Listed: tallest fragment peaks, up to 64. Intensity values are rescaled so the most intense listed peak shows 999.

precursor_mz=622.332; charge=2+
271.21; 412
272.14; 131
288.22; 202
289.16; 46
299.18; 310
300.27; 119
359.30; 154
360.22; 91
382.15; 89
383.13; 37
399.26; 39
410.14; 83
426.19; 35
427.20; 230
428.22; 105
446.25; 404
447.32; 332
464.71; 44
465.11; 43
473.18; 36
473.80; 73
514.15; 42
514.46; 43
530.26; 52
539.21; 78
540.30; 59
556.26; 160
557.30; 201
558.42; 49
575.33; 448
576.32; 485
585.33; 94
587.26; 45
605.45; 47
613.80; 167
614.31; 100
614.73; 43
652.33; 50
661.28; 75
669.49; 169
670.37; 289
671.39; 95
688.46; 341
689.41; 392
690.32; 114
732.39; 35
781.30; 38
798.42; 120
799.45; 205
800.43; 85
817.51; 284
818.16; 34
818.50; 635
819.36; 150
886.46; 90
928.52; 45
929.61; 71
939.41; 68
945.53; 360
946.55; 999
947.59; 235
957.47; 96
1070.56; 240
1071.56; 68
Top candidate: AGGIQEIESAIR - 99%
Modified residues: none
Chemical formula: C52H90N16O19
Calculated monoisotopic mass: 1242.6568 Da
Matched intensity: 45%
Bonds covered: 7 of 11
Protein's organism: Prymnesium parvum
Measured neutral mass: 1242.649 Da
Residues the ladder does not order: A1-I4, I11-R12
Peak identities:
m/z 271.21: a4 or y2-NH3
m/z 288.22: y2
m/z 299.18: b4
m/z 359.30: y3
m/z 399.26: a5
m/z 410.14: b5-NH3
m/z 427.20: b5
m/z 446.25: y4
m/z 473.18: y8^2+
m/z 539.21: b6-NH3
m/z 556.26: b6
m/z 557.30: y5-H2O
m/z 575.33: y5
m/z 652.33: b7-NH3
m/z 669.49: b7
m/z 670.37: y6-H2O
m/z 688.46: y6
m/z 781.30: b8-NH3
m/z 798.42: b8
m/z 799.45: y7-H2O
m/z 817.51: y7
m/z 939.41: b10-NH3
m/z 945.53: y8

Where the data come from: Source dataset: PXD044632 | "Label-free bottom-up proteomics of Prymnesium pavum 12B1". The sample originates from Prymnesium parvum. Bottom-up label-free proteomics of the haptophyte alga Prymnesium parvum strain 12B1, aimed at finding tryptic peptides that confirm expression of the putative giant PKZILLA polyketide synthase proteins. One cell pellet was digested and injected three times as technical replicates. The sample: strain: 12B1; material: lyophilized cell pellet; extract: tryptic peptides (urea/SDS lysate). Enzyme used for proteolysis: trypsin. The mass spectrometer used was Orbitrap Fusion, with CID as the fragmentation method. Fragments were measured at unit resolution, so match them within 0.5 m/z.